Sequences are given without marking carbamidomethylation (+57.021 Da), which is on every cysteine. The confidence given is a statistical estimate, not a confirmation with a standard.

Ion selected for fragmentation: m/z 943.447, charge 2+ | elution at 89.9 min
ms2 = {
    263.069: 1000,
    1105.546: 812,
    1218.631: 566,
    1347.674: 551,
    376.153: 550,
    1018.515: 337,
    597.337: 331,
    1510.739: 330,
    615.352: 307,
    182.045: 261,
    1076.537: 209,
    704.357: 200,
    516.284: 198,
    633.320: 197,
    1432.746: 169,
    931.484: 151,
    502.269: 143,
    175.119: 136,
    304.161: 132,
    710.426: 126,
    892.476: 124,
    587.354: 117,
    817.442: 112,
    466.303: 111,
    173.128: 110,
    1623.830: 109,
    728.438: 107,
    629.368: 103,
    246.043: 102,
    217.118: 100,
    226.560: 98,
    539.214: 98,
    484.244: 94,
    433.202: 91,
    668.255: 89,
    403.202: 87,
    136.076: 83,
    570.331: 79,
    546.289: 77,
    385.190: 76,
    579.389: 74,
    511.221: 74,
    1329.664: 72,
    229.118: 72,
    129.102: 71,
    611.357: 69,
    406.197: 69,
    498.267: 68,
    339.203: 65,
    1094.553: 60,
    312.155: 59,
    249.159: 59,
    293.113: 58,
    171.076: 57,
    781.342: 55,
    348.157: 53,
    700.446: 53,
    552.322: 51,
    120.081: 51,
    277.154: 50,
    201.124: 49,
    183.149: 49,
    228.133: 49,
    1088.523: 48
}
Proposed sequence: DM(ox)LYELSSNLASLEER
Posterior probability: 0.99
Formula: C79H128N20O31S
Bond coverage: 14 of 15
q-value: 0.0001
Protein: S-layer protein (Ferpe_1923, H9UEM9)
Organism: Fervidobacterium pennivorans
Neutral mass: 1884.879 Da
Peak assignments:
263.07 → b2
1105.55 → y10
1218.63 → y11
1347.67 → y12
376.15 → b3
1018.52 → y9
1510.74 → y13
704.36 → y6
633.32 → y5
931.48 → y8
175.12 → y1
304.16 → y2
817.44 → y7
173.13 → internal LS-CO
1623.83 → y14
539.21 → b4
433.20 → y3
668.26 → b5
136.08 → imm Y
546.29 → y4
511.22 → a4
1329.66 → y12-H2O
406.20 → internal LYE
312.16 → b3-CH4SO
249.16 → internal LY-CO
293.11 → internal YE
781.34 → b6
348.16 → a3
277.15 → internal LY
201.12 → internal LS
228.13 → internal NL
1088.52 → y10-NH3

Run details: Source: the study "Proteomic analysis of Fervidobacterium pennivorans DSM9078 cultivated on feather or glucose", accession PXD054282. Species sampled: Fervidobacterium pennivorans DSM 9078. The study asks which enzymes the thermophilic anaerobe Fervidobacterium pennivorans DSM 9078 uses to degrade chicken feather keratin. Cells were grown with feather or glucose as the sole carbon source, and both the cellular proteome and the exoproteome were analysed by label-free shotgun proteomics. Sample conditions: strain: DSM 9078; genome: CP003260. Digestion enzyme: trypsin. Acquisition instrument: Orbitrap Exploris 480.